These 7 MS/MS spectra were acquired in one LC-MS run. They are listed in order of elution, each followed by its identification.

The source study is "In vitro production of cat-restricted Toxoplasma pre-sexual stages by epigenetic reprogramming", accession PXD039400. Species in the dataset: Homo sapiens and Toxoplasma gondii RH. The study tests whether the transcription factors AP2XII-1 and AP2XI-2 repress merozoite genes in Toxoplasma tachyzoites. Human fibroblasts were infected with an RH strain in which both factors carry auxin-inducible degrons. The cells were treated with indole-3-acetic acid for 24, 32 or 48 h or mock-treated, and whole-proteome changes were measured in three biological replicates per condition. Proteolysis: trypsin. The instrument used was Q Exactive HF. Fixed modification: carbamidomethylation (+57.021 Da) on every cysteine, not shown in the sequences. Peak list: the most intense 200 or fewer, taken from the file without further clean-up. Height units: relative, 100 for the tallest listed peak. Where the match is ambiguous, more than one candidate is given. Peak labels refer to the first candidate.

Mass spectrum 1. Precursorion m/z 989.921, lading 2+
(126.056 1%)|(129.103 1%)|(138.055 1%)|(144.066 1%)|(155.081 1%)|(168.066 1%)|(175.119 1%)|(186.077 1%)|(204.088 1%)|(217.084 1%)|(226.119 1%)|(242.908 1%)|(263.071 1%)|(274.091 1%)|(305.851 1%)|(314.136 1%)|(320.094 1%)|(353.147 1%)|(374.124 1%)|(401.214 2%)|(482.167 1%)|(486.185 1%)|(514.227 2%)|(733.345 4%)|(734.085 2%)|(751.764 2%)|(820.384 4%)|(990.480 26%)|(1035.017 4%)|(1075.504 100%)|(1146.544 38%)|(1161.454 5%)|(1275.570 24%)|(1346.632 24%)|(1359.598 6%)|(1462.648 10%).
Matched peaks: 175.119 [y1 +R], 401.214 [y3 +PE], 733.345 [y7], 820.384 [y8 +S], 1075.504 [y11 +PSA], 1146.544 [y12 +A], 1275.570 [y13 +E], 1346.632 [y14 +A], 263.071 [b2 +M[Oxidation]D], 320.094 [b3 +G], 353.147 [b4-CH4SO], 155.081 [int GP], 217.084 [int TD], 314.136 [int PTD]
Assignment: M[Oxidation]DGPTDAEAPSASSSSAPER
Conf.: 0.90
Elemental formula: C77H123N23O36S | Order not fixed by the main ion series: M1-D2, P4-D6, P10-A12, S14-A17, P18-E19

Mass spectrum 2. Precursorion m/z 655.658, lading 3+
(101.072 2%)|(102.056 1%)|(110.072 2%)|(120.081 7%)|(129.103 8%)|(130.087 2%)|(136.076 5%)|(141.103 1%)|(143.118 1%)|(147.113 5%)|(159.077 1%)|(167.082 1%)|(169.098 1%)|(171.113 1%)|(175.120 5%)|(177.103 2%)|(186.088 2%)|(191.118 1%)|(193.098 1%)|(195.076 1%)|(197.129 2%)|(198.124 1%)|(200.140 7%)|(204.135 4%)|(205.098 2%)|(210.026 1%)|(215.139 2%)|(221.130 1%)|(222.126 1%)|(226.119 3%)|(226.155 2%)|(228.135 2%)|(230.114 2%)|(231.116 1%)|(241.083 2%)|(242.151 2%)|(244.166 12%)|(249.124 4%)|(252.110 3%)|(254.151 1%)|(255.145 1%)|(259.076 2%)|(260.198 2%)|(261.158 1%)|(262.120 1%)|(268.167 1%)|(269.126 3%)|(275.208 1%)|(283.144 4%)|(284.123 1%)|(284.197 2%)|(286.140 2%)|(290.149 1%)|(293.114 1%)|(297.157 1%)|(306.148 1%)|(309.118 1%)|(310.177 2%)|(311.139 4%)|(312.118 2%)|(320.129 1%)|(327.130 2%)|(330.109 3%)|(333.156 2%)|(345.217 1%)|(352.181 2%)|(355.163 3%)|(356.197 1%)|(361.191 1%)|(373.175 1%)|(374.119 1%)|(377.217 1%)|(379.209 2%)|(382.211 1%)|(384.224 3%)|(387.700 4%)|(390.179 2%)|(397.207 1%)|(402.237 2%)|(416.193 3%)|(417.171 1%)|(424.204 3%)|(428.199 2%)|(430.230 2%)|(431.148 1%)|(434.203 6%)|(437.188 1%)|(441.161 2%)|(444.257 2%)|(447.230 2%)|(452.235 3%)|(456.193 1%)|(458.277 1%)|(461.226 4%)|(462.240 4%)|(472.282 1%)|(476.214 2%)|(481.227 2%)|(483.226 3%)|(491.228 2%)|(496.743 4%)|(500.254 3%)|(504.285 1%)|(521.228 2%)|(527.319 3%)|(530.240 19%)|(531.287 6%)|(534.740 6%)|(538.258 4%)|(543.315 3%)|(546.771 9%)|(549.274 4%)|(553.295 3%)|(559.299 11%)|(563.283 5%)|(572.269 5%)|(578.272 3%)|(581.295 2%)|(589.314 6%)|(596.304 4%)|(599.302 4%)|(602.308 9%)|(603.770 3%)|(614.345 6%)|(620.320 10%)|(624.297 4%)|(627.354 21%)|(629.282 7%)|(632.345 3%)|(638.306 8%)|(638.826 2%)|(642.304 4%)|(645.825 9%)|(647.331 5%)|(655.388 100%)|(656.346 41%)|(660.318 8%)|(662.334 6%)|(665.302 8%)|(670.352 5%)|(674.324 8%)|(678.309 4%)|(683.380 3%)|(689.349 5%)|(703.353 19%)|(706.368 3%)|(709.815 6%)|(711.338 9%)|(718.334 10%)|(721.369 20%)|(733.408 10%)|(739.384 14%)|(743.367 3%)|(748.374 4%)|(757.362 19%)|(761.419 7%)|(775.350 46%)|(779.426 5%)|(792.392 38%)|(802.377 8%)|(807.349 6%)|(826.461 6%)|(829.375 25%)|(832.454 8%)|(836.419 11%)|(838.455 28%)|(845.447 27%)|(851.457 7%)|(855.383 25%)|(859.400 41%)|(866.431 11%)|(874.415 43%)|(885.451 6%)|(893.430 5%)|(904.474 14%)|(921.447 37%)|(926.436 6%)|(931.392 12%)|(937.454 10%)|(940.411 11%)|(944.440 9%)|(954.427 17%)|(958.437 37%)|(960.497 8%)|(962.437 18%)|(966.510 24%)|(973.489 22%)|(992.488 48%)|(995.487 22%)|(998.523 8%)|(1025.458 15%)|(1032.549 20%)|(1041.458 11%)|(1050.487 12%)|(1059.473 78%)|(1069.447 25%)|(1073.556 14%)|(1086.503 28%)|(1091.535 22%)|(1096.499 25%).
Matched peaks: 147.113 [y1 +K], 244.166 [y2 +P], 345.217 [y3 +T], 402.237 [y4 +G], 531.287 [y5 +E], 660.318 [y6 +E], 775.350 [y7 +D], 874.415 [y8 +V], 973.489 [y9 +V], 252.110 [b2 +NH], 462.240 [b4 +PL], 549.274 [b5 +S], 620.320 [b6 +A], 721.369 [b7 +T], 361.191 [b7++], 792.392 [b8 +A], 921.447 [b9 +E], 461.226 [b9++], 992.488 [b10 +A], 496.743 [b10++], 1091.535 [b11 +V], 129.103 [y1-H2O], 130.087 [y1-NH3], 226.155 [y2-H2O], 384.224 [y4-H2O], 642.304 [y6-H2O], 578.272 [y11-H2O++], 743.367 [y15-H2O++], 602.308 [b6-H2O], 703.353 [b7-H2O], 352.181 [b7-H2O++], 387.700 [b8-H2O++], 1073.556 [b11-H2O], 802.377 [b16-NH3++], 373.175 [int ATAE], 374.119 [int DEE], 102.056 [Imm-E], 110.072 [Imm-H]
Assignment: NHPLSATAEAVVDEEGTPK
Conf.: 0.99
Elemental formula: C83H133N23O32 | Order not fixed by the main ion series: N1-H2, P3-L4
Likely also present: DGIKLETFPDEERNDGK, charge 3, m/z 654.99; its peaks: 204.135 [y2], 286.140 [b3], 527.319 [b5], 904.474 [b8], 1059.473 [y9]

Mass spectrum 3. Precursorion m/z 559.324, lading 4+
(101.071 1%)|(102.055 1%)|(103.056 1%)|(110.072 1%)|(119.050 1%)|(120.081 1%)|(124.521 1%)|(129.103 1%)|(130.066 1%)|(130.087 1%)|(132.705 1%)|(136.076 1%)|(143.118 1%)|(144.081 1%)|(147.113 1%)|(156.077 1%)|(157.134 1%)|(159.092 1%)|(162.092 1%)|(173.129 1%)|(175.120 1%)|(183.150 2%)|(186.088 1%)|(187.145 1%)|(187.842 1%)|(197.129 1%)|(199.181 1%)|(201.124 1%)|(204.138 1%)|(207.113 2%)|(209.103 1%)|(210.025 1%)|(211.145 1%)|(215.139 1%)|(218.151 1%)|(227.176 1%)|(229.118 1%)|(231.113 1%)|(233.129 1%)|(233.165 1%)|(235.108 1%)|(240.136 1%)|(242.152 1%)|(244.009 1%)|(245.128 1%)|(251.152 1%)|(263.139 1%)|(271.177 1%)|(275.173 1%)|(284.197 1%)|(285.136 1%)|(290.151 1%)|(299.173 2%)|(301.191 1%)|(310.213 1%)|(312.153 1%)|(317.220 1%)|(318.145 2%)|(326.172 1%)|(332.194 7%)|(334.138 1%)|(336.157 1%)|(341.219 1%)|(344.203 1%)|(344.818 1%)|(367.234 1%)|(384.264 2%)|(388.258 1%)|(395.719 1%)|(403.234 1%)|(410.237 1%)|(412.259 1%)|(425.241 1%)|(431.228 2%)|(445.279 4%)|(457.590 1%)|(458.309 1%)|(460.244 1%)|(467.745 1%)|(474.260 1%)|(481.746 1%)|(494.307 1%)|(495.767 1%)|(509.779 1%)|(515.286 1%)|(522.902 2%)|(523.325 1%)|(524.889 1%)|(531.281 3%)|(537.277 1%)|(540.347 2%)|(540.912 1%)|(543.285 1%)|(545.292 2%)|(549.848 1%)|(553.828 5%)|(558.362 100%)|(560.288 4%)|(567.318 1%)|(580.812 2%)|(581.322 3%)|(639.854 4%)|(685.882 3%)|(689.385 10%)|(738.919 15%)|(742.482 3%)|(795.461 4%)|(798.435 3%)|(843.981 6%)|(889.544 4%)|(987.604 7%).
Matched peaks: 147.113 [y1 +K], 218.151 [y2 +A], 317.220 [y3 +V], 388.258 [y4 +A], 553.828 [y11++], 639.854 [y13++ +GD], 689.385 [y14++ +V], 738.919 [y15++ +V], 795.461 [y16++ +I], 843.981 [y17++ +P], 235.108 [b2 +SF], 336.157 [b3 +T], 129.103 [y1-H2O], 130.087 [y1-NH3], 201.124 [y2-NH3], 318.145 [b3-H2O], 431.228 [b4-H2O], 207.113 [a2], 183.150 [int PI-CO], 187.145 [int TL-CO], 197.129 [int VP], 209.103 [int HA], 211.145 [int PI], 215.139 [int TL], 229.118 [int DL], 242.152 [int AAV], 310.213 [int LVP], 110.072 [Imm-H], 120.081 [Imm-F]
Assignment: SFTLVPIVVGDLRPSGHAAVAK
Conf.: 0.99
Elemental formula: C102H168N28O28 | Order not fixed by the main ion series: S1-F2, L4-V5, G10-D11, L12-A18

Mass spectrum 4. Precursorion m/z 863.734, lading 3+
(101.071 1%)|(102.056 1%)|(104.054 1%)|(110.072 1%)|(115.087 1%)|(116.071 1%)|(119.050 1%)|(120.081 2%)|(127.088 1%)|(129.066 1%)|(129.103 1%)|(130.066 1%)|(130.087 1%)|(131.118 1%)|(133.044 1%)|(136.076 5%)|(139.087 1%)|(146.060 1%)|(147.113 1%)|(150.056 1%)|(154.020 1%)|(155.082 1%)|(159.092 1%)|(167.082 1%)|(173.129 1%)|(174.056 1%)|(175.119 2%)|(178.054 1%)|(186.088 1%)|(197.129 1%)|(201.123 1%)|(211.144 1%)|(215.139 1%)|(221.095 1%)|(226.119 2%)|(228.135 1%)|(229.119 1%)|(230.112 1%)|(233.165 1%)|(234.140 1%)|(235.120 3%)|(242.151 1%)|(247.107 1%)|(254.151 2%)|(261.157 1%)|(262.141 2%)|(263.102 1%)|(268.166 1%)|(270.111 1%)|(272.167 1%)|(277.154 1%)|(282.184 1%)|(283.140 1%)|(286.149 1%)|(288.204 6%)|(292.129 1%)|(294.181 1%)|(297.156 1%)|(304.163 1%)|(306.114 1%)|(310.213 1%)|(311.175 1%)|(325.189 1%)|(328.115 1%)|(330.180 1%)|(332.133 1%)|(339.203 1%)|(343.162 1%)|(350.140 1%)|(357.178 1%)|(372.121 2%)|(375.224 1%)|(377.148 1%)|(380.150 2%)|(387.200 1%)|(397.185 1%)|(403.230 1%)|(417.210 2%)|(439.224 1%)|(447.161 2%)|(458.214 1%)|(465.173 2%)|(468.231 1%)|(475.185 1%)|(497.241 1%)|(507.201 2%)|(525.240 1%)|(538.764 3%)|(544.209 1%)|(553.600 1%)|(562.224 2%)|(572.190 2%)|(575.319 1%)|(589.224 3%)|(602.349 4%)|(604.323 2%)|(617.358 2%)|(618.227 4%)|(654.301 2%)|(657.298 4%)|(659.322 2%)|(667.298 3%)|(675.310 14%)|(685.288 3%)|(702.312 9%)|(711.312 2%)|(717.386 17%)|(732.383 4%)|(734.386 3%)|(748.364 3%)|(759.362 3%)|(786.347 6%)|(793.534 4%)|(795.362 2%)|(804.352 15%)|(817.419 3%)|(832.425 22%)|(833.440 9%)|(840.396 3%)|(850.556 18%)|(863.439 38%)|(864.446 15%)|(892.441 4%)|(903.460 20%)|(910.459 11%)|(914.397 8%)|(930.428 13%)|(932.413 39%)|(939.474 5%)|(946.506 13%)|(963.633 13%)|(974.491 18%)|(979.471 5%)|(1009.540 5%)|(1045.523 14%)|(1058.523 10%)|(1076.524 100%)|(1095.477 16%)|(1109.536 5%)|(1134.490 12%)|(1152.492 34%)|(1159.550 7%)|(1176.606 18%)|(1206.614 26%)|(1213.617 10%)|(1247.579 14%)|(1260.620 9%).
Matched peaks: 147.113 [y1 +K], 262.141 [y2 +D], 375.224 [y3 +L], 602.349 [y5 +NL], 717.386 [y6 +D], 979.471 [y8 +DF], 1076.524 [y9 +P], 538.764 [y9++], 235.120 [b2 +HP], 350.140 [b3 +D], 465.173 [b4 +D], 562.224 [b5 +P], 675.310 [b6 +L], 804.352 [b7 +E], 932.413 [b8 +Q], 1095.477 [b9 +Y], 1152.492 [b10 +G], 129.103 [y1-H2O], 130.087 [y1-NH3], 1058.523 [y9-H2O], 654.301 [y11-NH3++], 332.133 [b3-H2O], 447.161 [b4-H2O], 544.209 [b5-H2O], 657.298 [b6-H2O], 786.347 [b7-H2O], 914.397 [b8-H2O], 1134.490 [b10-H2O], 1247.579 [b11-H2O], 197.129 [int LT-H2O], 201.123 [int LD-CO], 211.144 [int PL], 215.139 [int LT], 228.135 [int NL], 229.119 [int LD], 263.102 [int DF], 292.129 [int QY], 328.115 [int PDD], 343.162 [int DNL], 377.148 [int FDN], 475.185 [int PDFD], 589.224 [int PDFDN], 667.298 [int PDDPLE], 702.312 [int PDFDNL], 101.071 [Imm-Q], 102.056 [Imm-E], 104.054 [Imm-M], 110.072 [Imm-H], 120.081 [Imm-F], 136.076 [Imm-Y]
Assignment: HPDDPLEQYGLTM[Oxidation]PDFDNLLDK
Conf.: 0.99
Elemental formula: C114H169N27O40S | Order not fixed by the main ion series: H1-P2, L11-M13, D15-F16, N18-L19
Likely also present: FSLFGLGGEPGGGAAGPAAAADGGTVDLR, charge 3, m/z 863.43; its peaks: 175.119 [y1], 288.204 [y2], 403.230 [y3], 903.460 [y9], 974.491 [y10], 1045.523 [y11], 1213.617 [y13]

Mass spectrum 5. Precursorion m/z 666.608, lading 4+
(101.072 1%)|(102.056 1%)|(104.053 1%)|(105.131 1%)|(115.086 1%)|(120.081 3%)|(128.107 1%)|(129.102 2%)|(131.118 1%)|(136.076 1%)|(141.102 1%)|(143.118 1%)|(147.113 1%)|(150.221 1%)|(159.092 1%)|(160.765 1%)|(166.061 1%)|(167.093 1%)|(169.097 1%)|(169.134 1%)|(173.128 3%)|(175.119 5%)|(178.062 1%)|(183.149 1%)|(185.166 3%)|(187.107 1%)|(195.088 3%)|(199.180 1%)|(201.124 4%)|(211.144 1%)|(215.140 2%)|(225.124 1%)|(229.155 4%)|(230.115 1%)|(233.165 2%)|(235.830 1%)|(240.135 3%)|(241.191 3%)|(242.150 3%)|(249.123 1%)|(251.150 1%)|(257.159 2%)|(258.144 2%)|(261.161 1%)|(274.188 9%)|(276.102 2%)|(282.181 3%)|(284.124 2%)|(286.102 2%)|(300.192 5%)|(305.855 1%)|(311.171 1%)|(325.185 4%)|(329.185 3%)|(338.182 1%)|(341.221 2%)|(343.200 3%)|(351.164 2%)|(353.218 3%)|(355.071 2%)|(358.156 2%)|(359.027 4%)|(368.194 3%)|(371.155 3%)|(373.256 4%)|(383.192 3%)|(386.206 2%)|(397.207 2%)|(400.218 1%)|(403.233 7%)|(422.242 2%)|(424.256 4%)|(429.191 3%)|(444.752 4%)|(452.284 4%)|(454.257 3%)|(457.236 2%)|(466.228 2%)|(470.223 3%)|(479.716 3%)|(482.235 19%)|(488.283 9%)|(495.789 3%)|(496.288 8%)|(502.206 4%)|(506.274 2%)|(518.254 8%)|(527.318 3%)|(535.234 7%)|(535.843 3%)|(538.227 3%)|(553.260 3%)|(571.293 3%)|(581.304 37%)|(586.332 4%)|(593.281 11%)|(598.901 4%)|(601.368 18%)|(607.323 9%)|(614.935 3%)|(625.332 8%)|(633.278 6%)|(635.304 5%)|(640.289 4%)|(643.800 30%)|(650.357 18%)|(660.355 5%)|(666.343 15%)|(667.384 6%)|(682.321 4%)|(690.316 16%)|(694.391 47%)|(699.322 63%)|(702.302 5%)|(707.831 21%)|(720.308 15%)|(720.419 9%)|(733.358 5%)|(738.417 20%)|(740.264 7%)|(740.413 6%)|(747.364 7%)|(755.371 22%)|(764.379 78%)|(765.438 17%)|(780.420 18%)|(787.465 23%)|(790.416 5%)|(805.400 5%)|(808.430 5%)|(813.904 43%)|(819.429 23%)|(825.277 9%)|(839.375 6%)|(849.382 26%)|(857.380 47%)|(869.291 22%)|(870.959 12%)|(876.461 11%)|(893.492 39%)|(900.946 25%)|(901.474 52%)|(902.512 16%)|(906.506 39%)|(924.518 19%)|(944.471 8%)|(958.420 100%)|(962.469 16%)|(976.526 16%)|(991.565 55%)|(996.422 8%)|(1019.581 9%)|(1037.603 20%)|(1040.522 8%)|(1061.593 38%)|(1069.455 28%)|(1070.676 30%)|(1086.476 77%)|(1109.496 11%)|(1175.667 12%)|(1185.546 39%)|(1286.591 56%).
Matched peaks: 175.119 [y1 +R], 274.188 [y2 +V], 403.233 [y3 +E], 518.254 [y4 +D], 633.278 [y5 +D], 720.308 [y6 +S], 857.380 [y7 +H], 429.191 [y7++], 958.420 [y8 +T], 479.716 [y8++], 1086.476 [y9 +Q], 1185.546 [y10 +V], 593.281 [y10++], 1286.591 [y11 +T], 643.800 [y11++], 707.831 [y12++ +Q], 764.379 [y13++ +L], 813.904 [y14++ +V], 258.144 [b2 +EK], 386.206 [b3 +Q], 625.332 [b6 +PAA], 738.417 [b7 +L], 924.518 [b9 +VS], 1037.603 [b10 +L], 257.159 [y2-NH3], 702.302 [y6-H2O], 839.375 [y7-H2O], 1069.455 [y9-NH3], 535.234 [y9-NH3++], 699.322 [y12-NH3++], 755.371 [y13-H2O++], 805.400 [y14-NH3++], 240.135 [b2-H2O], 368.194 [b3-H2O], 466.228 [b4-NH3], 607.323 [b6-H2O], 906.506 [b9-H2O], 454.257 [b9-NH3++], 1019.581 [b10-H2O], 102.056 [a1], 141.102 [int PA-CO], 169.097 [int PA], 173.128 [int SL-CO], 187.107 [int VS], 201.124 [int SL], 230.115 [int QT], 242.150 [int LQ], 282.181 [int LVS-H2O], 300.192 [int LVS], 311.171 [int QTV-H2O], 325.185 [int LQT-H2O], 329.185 [int QTV], 341.221 [int VLQ], 343.200 [int LQT], 353.218 [int PAAL], 452.284 [int PAALV], 101.072 [Imm-Q]
Assignment: EKQPAALVSLVLQTVQTHSDDEVR
Conf.: 0.99
Elemental formula: C114H191N33O40 | Order not fixed by the main ion series: E1-K2, P4-A6, V8-S9

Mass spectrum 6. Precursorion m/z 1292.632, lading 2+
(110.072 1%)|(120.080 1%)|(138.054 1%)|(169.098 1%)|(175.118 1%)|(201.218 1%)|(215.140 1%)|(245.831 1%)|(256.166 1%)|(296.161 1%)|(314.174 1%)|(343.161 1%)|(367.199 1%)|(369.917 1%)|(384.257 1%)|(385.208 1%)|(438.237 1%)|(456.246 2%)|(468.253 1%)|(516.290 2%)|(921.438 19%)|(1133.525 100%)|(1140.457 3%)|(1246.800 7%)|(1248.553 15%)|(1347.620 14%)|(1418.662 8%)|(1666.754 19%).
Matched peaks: 175.118 [y1 +R], 516.290 [y5], 921.438 [y8 +FEE], 1133.525 [y10 +PD], 1248.553 [y11 +D], 1347.620 [y12 +V], 1418.662 [y13 +A], 314.174 [b3 +ELA], 385.208 [b4 +A], 456.246 [b5 +A], 296.161 [b3-H2O], 367.199 [b4-H2O], 438.237 [b5-H2O], 215.140 [a2], 256.166 [int LAA], 120.080 [Imm-F]
Assignment: ELAAALTTFFTAVDPDFEEAQAAR
Conf.: 0.90
Elemental formula: C116H174N28O39 | Order not fixed by the main ion series: E1-A3, L6-T11, P15-D16, F17-E19, A20-A23

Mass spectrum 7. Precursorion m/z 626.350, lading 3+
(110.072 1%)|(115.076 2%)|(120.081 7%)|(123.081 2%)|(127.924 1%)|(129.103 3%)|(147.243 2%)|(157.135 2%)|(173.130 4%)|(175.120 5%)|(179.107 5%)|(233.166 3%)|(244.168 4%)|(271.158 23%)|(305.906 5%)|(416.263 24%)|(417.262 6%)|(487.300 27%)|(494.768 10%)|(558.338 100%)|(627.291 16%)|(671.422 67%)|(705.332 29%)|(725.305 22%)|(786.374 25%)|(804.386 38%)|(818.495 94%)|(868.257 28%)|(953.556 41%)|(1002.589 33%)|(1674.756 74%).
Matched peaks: 175.120 [y1 +R], 416.263 [y4 +GAL], 487.300 [y5 +A], 558.338 [y6 +A], 671.422 [y7 +L], 818.495 [y8 +F], 705.332 [b8], 271.158 [y6-NH3++], 173.130 [a2], 120.081 [Imm-F], 417.262 [y4 13C]
Assignment: SLGM[Oxidation]AASAVALAFLAAGALR
Conf.: 0.90
Elemental formula: C83H141N23O24S | Order not fixed by the main ion series: S1-A8, V9-A12, G17-L19